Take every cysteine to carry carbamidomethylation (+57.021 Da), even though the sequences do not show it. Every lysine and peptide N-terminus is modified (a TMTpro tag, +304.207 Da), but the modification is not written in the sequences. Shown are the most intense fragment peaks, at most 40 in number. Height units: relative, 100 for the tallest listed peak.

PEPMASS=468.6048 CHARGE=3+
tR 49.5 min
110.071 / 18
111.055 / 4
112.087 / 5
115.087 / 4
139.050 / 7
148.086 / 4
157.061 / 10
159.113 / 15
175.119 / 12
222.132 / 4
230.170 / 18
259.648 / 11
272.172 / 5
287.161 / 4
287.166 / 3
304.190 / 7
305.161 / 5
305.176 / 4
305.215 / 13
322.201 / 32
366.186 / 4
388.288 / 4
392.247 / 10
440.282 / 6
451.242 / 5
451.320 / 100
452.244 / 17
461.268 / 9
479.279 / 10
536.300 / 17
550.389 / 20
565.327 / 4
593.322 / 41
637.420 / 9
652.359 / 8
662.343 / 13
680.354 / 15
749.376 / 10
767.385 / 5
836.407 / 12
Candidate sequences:
- SSGGSSSVK (confidence 0.99)
Formula: C46[13C]14H104N12[15N]4O21
Precursor mass error: +0.9 ppm
Share of listed intensity explained: 59%
Cleavages seen: 8 of 8
Source protein: Keratin, type II cytoskeletal 1 (KRT1, P04264)
Protein's organism: Homo sapiens
Order not fixed by the main ion series: none
What each peak is:
whole tag	305.22
b1	392.25
y1	451.32
b2-18	461.27
b2	479.28
b3	536.30
y2	550.39
a4	565.33
b4	593.32
y3	637.42
a5	652.36
b5-18	662.34
b5	680.35
b6-18	749.38
b6	767.39
b7-18	836.41

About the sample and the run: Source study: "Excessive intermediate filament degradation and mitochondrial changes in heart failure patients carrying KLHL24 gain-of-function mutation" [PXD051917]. Species of origin: Homo sapiens. The digest was prepared with trypsin. Fragmentation: HCD; instrument: Orbitrap Exploris 480.